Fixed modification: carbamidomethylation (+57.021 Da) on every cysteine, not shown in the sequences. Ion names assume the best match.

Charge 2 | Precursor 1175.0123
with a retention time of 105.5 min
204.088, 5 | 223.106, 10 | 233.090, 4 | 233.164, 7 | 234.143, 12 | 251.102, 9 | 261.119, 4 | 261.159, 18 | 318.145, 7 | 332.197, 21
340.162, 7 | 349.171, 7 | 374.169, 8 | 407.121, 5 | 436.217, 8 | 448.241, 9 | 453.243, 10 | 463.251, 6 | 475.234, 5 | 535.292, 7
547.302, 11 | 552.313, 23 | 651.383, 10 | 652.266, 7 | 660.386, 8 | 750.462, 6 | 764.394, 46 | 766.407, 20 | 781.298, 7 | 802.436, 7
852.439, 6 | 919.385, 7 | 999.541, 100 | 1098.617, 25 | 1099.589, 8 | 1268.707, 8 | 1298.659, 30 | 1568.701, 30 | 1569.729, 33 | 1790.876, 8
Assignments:
463.251,y4
764.394,y7
1568.701,y14
261.119,b2
652.266,b5
781.298,b6
Top candidate: YPFEDEPQEDFTSPGFSQTK (strong)
Modified residues: none
Elemental formula: C106H145N23O38
Calculated monoisotopic mass: 2348.0121 Da
Precursor mass error: -0.9 ppm
Share of listed intensity explained: 18%
Cleavages seen: 5 of 19
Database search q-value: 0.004
Source protein: STX7 (MEDL_2461, A0A8S3PSF1)
Residues: 350-369
Order not fixed by the main ion series: Y1-P2, F3-D5, P7-S13, P14-F16, S17-K20

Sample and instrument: Biological source: Mytilus edulis. Peptides were produced with trypsin as the protease. Run on Q Exactive.